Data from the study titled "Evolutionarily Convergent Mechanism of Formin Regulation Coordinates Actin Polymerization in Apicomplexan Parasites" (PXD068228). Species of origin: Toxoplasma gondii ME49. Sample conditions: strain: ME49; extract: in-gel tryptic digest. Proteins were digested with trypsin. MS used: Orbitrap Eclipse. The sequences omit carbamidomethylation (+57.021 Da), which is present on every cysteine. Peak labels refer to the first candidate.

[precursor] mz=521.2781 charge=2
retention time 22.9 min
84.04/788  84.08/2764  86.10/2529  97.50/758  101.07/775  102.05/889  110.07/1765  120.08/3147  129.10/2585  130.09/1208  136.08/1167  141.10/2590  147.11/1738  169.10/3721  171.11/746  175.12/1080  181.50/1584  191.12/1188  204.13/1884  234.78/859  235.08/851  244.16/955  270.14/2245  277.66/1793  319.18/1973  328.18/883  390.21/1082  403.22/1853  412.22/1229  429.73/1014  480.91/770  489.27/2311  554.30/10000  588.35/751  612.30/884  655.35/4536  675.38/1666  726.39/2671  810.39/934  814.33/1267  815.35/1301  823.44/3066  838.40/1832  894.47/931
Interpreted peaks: [(84.04, "imm. Q-NH3"), (101.07, "imm. Q"), (120.08, "imm. F"), (141.10, "internal AP-CO"), (169.10, "internal AP"), (175.12, "y1"), (191.12, "a2"), (270.14, "internal PAT"), (277.66, "y5++"), (319.18, "y6-H2O++"), (328.18, "y6++"), (403.22, "y8-H2O++"), (412.22, "y8++"), (554.30, "y5"), (655.35, "y6"), (726.39, "y7"), (823.44, "y8"), (894.47, "y9")]
Candidate peptides:
1. FAPATPGQPR (99%)
Mods: none | Molecular formula: C47H72N14O13 | Calculated mass: 1040.5403 Da | Explained intensity: 55% | Bonds covered: 6 of 9 | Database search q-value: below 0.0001 | Protein match: Uncharacterized protein (TGME49_233870, S8GAC8) | Residues: 490-499 | Organism: Toxoplasma gondii | Measured neutral mass: 1040.542 Da | Order not fixed by the main ion series: P6-P9